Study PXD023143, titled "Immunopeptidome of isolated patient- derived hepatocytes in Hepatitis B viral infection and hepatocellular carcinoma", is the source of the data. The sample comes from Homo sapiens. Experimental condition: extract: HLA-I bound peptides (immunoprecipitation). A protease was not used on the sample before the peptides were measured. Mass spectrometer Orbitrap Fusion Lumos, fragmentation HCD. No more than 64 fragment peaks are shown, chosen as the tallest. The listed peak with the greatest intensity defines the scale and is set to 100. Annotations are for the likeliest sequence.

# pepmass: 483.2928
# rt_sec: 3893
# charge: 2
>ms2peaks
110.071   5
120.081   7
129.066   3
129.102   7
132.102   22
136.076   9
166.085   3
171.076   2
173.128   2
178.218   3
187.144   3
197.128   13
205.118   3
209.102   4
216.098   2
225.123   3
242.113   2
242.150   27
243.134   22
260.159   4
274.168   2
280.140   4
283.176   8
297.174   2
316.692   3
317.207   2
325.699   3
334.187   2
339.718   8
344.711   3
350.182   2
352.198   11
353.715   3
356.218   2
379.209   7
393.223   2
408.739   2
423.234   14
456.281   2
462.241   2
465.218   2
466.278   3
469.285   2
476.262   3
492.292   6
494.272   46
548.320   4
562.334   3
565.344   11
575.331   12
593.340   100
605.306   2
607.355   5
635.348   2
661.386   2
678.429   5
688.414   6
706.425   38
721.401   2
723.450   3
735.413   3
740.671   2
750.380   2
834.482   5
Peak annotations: imm. H 110.071, y1 132.102, a2 187.144, b2-H2O 197.128, HA internal 209.102, y2-H2O 242.150, y2-NH3 243.134, y2 260.159, HAA internal 280.140, b6 2+ 297.174, b3-H2O 334.187, b7-H2O 2+ 344.711, b3 352.198, b7 2+ 353.715, y3-NH3 356.218, HAAV internal 379.209, LHAA internal 393.223, b8-H2O 2+ 408.739, b4 423.234, a5 466.278, b5-H2O 476.262, b5 494.272, a6 565.344, b6-H2O 575.331, b6 593.340, a7 678.429, b7-H2O 688.414, b7 706.425, b8 834.482
Candidate sequences: {"TLHAAVLQI": "99%"}
Modified residues: none
Chemical formula: C44H76N12O12
Monoisotopic mass: 964.5706 Da
Precursor mass error: +0.5 ppm
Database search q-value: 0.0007
Source protein: Mitochondrial outer membrane protein SLC25A46 (SLC25A46, Q96AG3)
Protein positions: 397-405
Species: Homo sapiens
Precursor neutral mass: 964.571 Da
Order not shown by the fragments: T1-H3